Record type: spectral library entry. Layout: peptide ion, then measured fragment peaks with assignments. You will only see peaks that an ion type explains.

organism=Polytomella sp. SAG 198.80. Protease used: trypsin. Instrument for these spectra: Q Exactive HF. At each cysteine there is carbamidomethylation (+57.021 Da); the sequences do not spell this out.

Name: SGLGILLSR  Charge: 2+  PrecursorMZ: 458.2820
143.1170(3) [internal GL-CO]
158.0911(2) [y1-NH3]
171.1119(2) [internal GL]
175.1179(6) [y1]
199.1793(2) [internal IL-CO]
201.1225(2) [internal LS]
227.1743(2) [internal IL]
240.1322(2) [b3-H2O]
245.1237(2) [y2-NH3]
258.1436(2) [b3]
262.1500(3) [y2]
284.1946(3) [internal LGI]
315.1638(4) [b4]
358.2057(2) [y3-NH3]
375.2338(8) [y3]
471.2936(2) [y4-NH3]
488.3155(38) [y4]
601.3970(17) [y5]
658.4205(100) [y6]
771.4991(7) [y7]
Est. probability: 99%

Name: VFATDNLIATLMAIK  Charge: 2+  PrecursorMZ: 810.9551
120.0808(12) [imm(F)]
147.1126(4) [y1]
219.1144(3) [internal FA]
219.1490(29) [a2]
247.1437(27) [b2]
260.1966(4) [y2]
316.1680(3) [internal LMA]
318.1807(6) [b3]
331.1239(4) [internal TDN]
331.2332(11) [y3]
343.1606(4) [internal DNL]
346.1797(2) [internal TLM]
402.1631(4) [internal ATDN]
412.2548(2) [internal NLIA]
435.1864(4) [internal FATD]
444.2071(8) [internal TDNL]
462.2738(18) [y4]
575.3585(13) [y5]
631.2737(10) [b6-NH3]
648.2984(3) [b6]
676.4065(30) [y6]
747.4421(100) [y7]
761.3792(6) [b7]
860.5253(100) [y8]
973.6180(21) [y9]
1087.6531(31) [y10]
1202.6788(32) [y11]
1303.7324(50) [y12]
1374.7677(44) [y13]
Est. probability: 99%